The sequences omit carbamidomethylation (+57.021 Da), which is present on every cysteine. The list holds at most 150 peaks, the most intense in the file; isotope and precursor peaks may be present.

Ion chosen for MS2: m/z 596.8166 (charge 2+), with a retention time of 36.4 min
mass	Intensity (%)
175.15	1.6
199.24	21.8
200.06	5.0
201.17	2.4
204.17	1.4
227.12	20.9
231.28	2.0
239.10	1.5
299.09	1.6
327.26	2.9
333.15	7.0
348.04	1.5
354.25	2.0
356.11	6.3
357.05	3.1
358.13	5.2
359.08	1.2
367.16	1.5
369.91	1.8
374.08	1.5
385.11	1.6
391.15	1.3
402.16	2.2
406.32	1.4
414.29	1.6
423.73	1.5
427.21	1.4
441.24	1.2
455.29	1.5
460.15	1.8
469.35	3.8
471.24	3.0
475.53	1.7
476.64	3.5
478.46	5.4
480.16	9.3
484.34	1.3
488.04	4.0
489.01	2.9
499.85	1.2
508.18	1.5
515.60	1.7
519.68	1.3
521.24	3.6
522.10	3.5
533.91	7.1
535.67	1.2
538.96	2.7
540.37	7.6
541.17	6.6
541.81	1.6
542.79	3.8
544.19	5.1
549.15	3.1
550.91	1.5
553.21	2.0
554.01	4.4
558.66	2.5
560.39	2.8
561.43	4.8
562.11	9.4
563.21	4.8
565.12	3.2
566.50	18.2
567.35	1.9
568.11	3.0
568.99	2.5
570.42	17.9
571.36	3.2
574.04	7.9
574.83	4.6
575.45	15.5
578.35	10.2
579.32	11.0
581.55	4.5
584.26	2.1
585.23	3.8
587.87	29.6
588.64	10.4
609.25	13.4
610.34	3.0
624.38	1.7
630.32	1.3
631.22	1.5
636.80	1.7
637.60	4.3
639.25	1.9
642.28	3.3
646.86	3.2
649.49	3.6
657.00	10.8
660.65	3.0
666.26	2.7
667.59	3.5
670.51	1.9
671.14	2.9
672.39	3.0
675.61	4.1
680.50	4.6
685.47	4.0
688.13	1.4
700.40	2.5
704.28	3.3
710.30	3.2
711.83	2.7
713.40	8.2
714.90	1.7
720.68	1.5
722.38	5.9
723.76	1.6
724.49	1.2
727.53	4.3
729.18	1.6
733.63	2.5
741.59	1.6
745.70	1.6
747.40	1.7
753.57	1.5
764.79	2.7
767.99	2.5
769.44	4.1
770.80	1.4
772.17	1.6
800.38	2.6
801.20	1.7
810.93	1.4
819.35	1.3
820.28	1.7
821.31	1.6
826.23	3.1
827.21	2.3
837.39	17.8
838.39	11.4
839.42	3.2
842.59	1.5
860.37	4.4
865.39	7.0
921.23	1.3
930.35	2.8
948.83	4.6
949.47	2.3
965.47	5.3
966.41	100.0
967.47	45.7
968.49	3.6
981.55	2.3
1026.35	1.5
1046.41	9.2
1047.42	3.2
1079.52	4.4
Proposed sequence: LLEDLEFWK
Assignment confidence: 0.99
Modified residues: none; Calculated monoisotopic mass: 1191.6176 Da; Precursor mass error: +0.9 ppm; Cleavages seen: 8 of 8; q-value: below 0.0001; Taxon: Eubacterium limosum; Precursor neutral mass: 1191.619 Da
Interpreted peaks: 966.41 is y7; 967.47 is y7+i; 587.87 is parent-H2O^2; 199.24 is a2; 227.12 is b2; 837.39 is y6; 609.25 is y4; 838.39 is y6+i; 480.16 is y3; 1046.41 is b8; 713.40 is b6; 333.15 is y2; 356.11 is b3; 722.38 is y5; 1079.52 is y8; 860.37 is b7; 1047.42 is b8+i; 610.34 is y4+i; 471.24 is b4; 584.26 is b5

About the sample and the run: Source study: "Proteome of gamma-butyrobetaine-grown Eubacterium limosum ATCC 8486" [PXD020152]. The sample comes from Eubacterium limosum. Recorded for this sample: strain: ATCC 8486; genome: CP019962.1; material: cells; treatment: gamma-butyrobetaine as growth substrate; dose: 50 mM; medium: defined anaerobic low salt medium. The proteins underwent trypsin digestion. Instrument used: Orbitrap Fusion. The fragment scans are low resolution (about ±0.5 m/z).